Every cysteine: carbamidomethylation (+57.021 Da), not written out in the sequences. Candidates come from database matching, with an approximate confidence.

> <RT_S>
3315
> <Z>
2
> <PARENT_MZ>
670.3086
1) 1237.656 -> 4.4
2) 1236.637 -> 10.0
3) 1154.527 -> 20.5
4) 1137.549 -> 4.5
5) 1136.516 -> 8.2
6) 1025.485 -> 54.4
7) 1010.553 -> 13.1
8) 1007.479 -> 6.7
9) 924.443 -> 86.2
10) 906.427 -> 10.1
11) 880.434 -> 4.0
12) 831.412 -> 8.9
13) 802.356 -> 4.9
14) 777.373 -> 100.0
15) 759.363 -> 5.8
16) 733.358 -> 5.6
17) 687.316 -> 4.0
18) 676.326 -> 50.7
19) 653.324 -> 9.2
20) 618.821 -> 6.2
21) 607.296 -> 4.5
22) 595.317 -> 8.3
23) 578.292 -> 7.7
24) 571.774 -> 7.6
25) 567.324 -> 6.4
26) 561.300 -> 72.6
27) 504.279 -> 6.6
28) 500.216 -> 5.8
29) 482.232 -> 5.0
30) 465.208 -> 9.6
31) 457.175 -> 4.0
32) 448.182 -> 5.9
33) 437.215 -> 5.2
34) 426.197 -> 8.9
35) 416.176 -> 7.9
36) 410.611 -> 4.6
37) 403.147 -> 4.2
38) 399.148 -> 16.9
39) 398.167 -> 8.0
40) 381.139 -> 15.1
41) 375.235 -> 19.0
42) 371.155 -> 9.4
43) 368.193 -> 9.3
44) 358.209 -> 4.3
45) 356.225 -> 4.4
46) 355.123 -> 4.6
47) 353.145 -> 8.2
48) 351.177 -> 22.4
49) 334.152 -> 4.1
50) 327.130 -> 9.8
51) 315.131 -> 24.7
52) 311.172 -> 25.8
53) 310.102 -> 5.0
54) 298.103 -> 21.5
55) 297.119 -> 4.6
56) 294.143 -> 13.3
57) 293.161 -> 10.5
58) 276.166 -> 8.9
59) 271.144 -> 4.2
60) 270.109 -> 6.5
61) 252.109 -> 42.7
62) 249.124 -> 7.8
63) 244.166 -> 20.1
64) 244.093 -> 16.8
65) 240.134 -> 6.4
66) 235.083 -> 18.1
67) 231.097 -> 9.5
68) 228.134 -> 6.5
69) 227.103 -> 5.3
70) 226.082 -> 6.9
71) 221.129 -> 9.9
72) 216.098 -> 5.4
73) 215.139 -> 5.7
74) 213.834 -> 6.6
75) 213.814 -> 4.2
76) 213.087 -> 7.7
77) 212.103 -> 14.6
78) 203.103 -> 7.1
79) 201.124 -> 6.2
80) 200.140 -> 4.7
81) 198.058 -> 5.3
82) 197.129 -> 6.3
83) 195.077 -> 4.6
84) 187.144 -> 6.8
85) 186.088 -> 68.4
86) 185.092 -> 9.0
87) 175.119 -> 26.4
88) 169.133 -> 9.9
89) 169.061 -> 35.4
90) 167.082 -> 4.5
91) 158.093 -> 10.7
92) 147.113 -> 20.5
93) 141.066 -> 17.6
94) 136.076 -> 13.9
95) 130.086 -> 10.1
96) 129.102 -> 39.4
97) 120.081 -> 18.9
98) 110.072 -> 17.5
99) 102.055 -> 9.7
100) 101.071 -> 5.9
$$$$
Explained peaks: no ion series assigned
Top hit: none found
Neutral mass: 1338.603 Da

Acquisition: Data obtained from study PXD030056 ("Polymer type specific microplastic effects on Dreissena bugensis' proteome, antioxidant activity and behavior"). Organism(s): Dreissena rostriformis bugensis. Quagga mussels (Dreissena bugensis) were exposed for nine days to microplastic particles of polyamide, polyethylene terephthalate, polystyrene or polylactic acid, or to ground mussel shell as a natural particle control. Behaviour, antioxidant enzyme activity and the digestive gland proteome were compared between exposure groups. Recorded for this sample: material: digestive gland. Peptides were produced with trypsin as the protease. Spectra were acquired on Q Exactive HF-X.